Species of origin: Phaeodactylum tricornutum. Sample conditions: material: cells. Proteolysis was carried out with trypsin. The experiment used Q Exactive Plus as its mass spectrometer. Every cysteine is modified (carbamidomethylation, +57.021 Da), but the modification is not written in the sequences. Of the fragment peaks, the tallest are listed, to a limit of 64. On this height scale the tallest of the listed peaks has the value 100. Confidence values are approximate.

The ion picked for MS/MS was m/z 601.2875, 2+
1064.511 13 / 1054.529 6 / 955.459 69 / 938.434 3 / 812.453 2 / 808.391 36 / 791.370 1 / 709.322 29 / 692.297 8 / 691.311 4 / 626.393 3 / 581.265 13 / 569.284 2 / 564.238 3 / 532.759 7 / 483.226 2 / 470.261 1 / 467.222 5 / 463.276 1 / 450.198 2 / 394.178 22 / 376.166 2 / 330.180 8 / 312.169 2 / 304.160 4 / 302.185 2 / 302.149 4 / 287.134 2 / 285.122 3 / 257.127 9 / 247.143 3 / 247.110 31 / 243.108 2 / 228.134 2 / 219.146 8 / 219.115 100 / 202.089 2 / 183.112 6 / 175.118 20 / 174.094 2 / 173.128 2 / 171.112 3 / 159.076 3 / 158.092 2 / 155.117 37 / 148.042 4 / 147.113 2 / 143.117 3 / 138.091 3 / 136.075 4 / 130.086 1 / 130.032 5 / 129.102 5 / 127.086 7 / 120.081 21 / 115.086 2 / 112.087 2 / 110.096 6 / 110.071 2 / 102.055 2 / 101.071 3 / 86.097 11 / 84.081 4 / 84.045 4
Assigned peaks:
y1 175.12
y2 304.16
y3 467.22
y4 581.27
y5 709.32
y6 808.39
y7 955.46
y8 1054.53
b2 247.11
b3 394.18
y1-NH3 158.09
y2-NH3 287.13
y3-NH3 450.20
y4-NH3 564.24
y5-H2O 691.31
y5-NH3 692.30
y6-NH3 791.37
y7-NH3 938.43
b2-CH4SO 183.11
b3-CH4SO 330.18
b3-H2O 376.17
a2 219.12
precursor-CH4SO++ 569.28
int VQ 228.13
int QN 243.11
int VF 247.14
imm E-H2O 84.05
imm Q 101.07
imm E 102.06
imm R-NH3 112.09
imm F 120.08
imm Y 136.08
Matches:
* M(+15.99)VFVQNYER	firm, 99%
Mods: oxidation on M1 | Molecular formula: C53H80N14O16S | Precursor error: +0.6 ppm | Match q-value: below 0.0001 | Source protein: Uncharacterized protein (PTTT1_LOCUS30580, A0A8J9X5B4) | Location: 117-125 | Neutral mass: 1200.560 Da | Order taken from the database: none